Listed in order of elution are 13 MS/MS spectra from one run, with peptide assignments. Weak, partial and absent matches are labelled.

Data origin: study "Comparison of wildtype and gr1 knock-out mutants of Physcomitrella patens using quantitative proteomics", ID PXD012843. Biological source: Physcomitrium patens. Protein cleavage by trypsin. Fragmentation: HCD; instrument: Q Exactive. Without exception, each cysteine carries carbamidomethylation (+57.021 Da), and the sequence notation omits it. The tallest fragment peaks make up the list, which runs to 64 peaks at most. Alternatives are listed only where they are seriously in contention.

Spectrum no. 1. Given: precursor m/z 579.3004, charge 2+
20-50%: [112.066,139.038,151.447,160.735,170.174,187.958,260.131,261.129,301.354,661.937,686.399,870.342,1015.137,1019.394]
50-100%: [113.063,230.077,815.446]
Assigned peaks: b2 230.077; y7 815.446; y6 686.399
Ranking: {"DNIETQRPGK": "85%"}

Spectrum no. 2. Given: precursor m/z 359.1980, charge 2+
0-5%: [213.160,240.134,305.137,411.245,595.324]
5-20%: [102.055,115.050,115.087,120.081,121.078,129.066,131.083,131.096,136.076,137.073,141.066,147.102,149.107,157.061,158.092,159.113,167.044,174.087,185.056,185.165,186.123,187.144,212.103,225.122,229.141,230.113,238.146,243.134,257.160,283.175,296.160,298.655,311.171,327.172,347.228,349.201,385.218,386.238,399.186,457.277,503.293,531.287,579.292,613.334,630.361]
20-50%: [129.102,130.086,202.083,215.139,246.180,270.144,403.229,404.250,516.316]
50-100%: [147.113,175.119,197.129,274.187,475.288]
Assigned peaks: y2 274.187; y1 175.119; y4 516.316; b3 202.083; y3 403.229; b2 115.050; y1-NH3 158.092; E immonium 102.055; y2-NH3 257.160; a3 174.087; y3-H2O 385.218
Ranking: {"GGSLEVR": "75%"}

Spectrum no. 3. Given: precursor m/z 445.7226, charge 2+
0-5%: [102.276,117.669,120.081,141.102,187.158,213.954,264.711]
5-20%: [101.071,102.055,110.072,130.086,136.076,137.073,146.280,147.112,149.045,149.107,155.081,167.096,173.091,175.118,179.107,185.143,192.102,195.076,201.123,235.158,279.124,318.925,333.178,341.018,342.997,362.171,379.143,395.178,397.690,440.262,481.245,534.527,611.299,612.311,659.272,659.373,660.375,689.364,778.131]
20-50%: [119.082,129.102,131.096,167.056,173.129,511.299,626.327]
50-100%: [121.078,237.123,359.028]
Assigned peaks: a2 237.123; y5 511.299; y6 626.327; y1 175.118; Y immonium 136.076; y4 440.262
Ranking: {"TYDAPPAR": "80%"}

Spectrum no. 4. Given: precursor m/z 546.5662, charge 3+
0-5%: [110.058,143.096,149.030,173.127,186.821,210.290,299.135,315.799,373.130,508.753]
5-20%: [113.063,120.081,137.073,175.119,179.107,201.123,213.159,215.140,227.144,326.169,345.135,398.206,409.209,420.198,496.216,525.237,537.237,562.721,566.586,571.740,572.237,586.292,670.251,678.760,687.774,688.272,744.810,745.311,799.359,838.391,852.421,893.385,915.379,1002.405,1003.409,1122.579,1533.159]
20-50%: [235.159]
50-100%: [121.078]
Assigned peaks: no assignments
Ranking: not identified

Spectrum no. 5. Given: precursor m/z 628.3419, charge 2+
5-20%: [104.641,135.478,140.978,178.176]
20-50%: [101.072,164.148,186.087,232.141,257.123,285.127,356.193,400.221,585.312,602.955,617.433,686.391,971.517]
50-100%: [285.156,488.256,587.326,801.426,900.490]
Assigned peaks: y8 801.426; b3 285.156; y9 900.490; y5 488.256; y6 587.326; Q immonium 101.072; y10 971.517; y7 686.391; b4 356.193; int GQA 257.123; int GQ 186.087; y2 232.141
Ranking: {"VGQAVDVVGQAGR": "90%"}

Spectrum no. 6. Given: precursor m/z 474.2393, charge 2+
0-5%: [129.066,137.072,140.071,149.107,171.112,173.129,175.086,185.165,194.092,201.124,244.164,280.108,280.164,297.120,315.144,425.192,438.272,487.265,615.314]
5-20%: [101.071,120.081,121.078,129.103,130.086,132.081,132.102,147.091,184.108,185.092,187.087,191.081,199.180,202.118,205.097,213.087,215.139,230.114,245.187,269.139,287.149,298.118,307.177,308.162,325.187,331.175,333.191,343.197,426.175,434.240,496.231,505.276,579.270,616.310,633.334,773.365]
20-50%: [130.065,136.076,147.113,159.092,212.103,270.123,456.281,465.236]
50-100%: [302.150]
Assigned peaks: W immonium 159.092; parent-H2O²⁺ 465.236; y1 147.113; y1-H2O 129.103; y2 333.191; y4 505.276; a1 101.071; y1-NH3 130.086; y5-NH3 616.310; y3 434.240; b2-NH3 298.118; y5-H2O²⁺ 308.162; y5 633.334; b3-NH3 426.175; a2 287.149; b4-H2O 496.231; b2 315.144; y4-H2O 487.265; b3-H2O 425.192
Ranking: {"QWQATWK": "95%"}

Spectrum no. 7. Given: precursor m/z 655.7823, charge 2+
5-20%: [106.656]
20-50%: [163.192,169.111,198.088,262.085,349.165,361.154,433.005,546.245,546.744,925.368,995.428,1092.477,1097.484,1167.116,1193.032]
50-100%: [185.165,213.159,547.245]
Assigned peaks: no assignments
Ranking: unidentified

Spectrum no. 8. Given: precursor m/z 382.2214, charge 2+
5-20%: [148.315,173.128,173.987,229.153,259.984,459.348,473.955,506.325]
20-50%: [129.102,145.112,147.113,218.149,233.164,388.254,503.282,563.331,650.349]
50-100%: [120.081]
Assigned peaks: F immonium 120.081; y1-H2O 129.102; y6 650.349; y1 147.113; y2 218.149; a2 233.164; y4 388.254; y5 503.282
Ranking: {"IFDGIAK": "95%"}

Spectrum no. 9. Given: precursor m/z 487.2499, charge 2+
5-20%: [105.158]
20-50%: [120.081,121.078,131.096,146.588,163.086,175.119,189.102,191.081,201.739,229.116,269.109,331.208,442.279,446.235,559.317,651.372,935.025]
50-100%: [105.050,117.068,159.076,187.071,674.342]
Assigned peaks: y6 674.342; b2 187.071; a2 159.076; y5 559.317; y1 175.119; y4 446.235; y3 331.208; int LD 229.116
Ranking: {"DALDIDGVR": "98%"}

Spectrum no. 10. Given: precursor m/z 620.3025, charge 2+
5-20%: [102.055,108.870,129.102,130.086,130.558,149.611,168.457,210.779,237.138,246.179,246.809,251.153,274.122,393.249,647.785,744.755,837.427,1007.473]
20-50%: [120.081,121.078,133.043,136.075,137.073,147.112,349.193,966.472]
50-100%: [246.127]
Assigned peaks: a2 246.127; y8 966.472; F immonium 120.081; y1 147.112; a1 133.043; b2 274.122; y3 393.249; E immonium 102.055; y2 246.179; y7 837.427; y1-H2O 129.102; y1-NH3 130.086
Ranking: {"CIELDDTFVK": "85%"}

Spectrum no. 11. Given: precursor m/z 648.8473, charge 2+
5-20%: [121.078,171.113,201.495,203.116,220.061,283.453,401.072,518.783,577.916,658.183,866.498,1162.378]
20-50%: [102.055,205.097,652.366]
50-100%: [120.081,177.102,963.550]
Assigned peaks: a2 177.102; F immonium 120.081; y9 963.550; b2 205.097; E immonium 102.055; y6 652.366; y8 866.498; int LG 171.113
Ranking: {"GFEPTLGAYLTK": "90%"}

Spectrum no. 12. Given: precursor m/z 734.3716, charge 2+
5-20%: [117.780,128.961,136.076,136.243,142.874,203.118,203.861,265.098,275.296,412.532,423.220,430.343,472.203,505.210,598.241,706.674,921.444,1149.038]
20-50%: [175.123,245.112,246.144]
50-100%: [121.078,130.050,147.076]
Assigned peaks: no assignments
Ranking: none found

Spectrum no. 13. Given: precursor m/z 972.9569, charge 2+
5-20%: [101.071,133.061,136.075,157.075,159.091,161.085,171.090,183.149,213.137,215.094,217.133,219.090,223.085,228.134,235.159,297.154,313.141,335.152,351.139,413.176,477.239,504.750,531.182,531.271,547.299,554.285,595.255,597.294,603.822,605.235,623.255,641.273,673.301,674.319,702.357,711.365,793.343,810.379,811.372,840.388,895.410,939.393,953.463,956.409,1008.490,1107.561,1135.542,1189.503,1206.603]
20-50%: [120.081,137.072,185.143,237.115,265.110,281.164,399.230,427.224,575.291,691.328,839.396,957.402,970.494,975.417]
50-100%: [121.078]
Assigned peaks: no assignments
Ranking: unidentified